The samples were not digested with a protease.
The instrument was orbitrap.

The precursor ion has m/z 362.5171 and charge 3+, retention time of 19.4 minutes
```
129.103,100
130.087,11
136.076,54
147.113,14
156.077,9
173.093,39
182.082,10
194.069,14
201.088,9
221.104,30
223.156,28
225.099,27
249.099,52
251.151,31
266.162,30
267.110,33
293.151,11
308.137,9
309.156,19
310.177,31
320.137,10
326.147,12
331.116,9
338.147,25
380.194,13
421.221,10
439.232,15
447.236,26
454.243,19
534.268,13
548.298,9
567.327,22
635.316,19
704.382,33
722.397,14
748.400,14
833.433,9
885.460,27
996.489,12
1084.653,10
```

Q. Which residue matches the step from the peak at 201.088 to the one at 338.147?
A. The spacing comes out at 137.059. That corresponds to histidine (H), residue mass 137.059.

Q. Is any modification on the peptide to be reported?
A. No, nothing to report.

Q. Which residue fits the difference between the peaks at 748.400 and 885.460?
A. A gap of 137.060 fits histidine (H), residue mass 137.059.

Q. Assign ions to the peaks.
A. 136.076 (imm(Y)), 173.093 (a2), 310.177 (y2), 885.460 (y7), 447.236 (y3), 338.147 (b3), 309.156 (y5-H2O++), 635.316 (y5), 454.243 (int(TSHK)), 439.232 (int(HLTS)), 748.400 (y6), 534.268 (y4), 380.194 (int(EHL)), 996.489 (y8-H2O), 326.147 (int(TSH)), 293.151 (y2-NH3), 182.082 (y1), 320.137 (b3-H2O), 308.137 (int(TSH-H2O)), 201.088 (b2)

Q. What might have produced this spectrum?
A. AEHLTSHKY (secure)

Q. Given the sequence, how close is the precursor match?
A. Referenced to the computed m/z of 362.5173, the error is -0.6 ppm.

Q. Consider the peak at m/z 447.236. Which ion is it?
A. What appears at m/z 447.236 is y3, namely the last 3 residues (HKY), charge 1+.

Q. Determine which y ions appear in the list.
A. y1, y2, y3, y4, y5, y6 and y7.